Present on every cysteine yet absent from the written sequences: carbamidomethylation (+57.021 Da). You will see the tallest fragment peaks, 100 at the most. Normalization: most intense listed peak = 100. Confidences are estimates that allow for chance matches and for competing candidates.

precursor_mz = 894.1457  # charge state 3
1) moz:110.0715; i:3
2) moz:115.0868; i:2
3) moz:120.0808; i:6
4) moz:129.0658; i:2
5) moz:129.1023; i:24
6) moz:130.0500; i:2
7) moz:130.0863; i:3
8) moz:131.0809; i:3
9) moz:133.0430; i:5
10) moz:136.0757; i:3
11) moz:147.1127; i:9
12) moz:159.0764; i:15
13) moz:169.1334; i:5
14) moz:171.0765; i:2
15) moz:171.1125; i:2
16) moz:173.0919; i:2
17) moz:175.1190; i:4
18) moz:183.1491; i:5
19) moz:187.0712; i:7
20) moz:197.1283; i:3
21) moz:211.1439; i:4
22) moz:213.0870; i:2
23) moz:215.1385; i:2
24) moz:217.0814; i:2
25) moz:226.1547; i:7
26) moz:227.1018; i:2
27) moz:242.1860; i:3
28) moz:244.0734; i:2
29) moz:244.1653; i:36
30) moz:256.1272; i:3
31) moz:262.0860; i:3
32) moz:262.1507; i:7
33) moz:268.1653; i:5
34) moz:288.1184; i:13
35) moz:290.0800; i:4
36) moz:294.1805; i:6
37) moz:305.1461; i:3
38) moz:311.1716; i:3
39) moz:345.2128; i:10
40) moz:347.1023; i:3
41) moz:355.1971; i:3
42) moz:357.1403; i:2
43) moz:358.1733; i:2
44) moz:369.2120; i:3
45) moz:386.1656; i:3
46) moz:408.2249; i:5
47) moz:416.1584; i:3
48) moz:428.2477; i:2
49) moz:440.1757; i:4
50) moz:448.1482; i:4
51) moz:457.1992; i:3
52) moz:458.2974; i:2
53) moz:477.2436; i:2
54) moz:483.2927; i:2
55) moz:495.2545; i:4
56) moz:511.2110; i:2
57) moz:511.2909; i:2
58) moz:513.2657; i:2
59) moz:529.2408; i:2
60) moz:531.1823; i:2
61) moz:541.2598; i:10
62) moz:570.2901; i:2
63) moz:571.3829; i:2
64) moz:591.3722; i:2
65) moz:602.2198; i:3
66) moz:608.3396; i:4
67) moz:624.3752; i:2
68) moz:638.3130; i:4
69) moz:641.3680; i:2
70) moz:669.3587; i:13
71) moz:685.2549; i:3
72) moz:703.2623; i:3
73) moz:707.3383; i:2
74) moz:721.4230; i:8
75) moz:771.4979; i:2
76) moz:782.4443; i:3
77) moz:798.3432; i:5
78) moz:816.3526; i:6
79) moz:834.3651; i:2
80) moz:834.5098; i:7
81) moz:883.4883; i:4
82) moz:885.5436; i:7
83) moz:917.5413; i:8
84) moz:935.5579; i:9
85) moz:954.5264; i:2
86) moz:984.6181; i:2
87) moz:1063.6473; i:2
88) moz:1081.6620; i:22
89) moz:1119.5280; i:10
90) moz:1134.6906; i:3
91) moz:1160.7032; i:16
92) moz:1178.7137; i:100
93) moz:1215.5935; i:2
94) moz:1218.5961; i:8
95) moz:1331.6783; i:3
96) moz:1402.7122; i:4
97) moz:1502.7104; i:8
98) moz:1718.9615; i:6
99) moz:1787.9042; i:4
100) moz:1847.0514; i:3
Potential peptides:
- TGECTATLKPLGSGEPPVNSLLLTPK	confident
Modified residues: only the fixed ones
Monoisotopic mass: 2679.4153 Da
Precursor mass error: -0.0 ppm
Bonds covered: 14 of 25
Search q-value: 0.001
From protein: WD40 repeat-containing protein SMU1 (LOC118270110, A0A9R0D673)
Residues: 380-405
Species: Spodoptera frugiperda
Measured neutral mass: 2679.415 Da
Residues the ladder does not order: T1-G2, T5-L8, P10-E15, P17-V18, S20-L21
Peak annotations: 129.1023 (y1-H2O), 130.0863 (y1-NH3), 131.0809 (a2), 133.0430 (imm. C(cam)), 147.1127 (y1), 159.0764 (b2), 169.1334 (int(PV-CO)), 171.1125 (int(LG)), 173.0919 (int(TA)), 183.1491 (int(PL-CO)), 187.0712 (int(GE)), 197.1283 (int(PV)), 211.1439 (int(PL)), 215.1385 (int(TL)), 226.1547 (y2-H2O), 227.1018 (int(EP)), 242.1860 (int(LK)), 244.0734 (int(CT-H2O)), 244.1653 (y2), 262.0860 (int(CT)), 268.1653 (int(PLG)), 288.1184 (b3), 290.0800 (int(EC)), 294.1805 (int(PPV)), 311.1716 (int(PVN)), 345.2128 (y3), 347.1023 (int(GEC)), 355.1971 (int(PLGS)), 408.2249 (int(PPVN)), 428.2477 (int(NSLL)), 448.1482 (b4), 458.2974 (y4), 495.2545 (int(PPVNS)), 511.2909 (int(PVNSL)), 531.1823 (b5-H2O), 541.2598 (int(PLGSGE)), 571.3829 (y5), 602.2198 (b6-H2O), 608.3396 (int(PPVNSL)), 624.3752 (int(PVNSLL)), 771.4979 (y7), 816.3526 (b8-H2O), 834.3651 (b8), 885.5436 (y8), 1063.6473 (y10-H2O), 1081.6620 (y10), 1160.7032 (y11-H2O), 1178.7137 (y11), 1502.7104 (b15), 1718.9615 (y17), 1847.0514 (y18)

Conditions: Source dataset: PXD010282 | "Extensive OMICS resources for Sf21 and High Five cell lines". Organisms in this study: Spodoptera frugiperda and Trichoplusia ni. Conditions of this sample: strain: Sf21; material: cells; extract: tryptic peptides, high pH reversed-phase prefractionated; method: MaxQuant Andromeda peak list, HCD FTMS. Proteins were digested with trypsin. These are deconvoluted peaks, so an ion of higher charge, the precursor included, can appear at its 1+ m/z.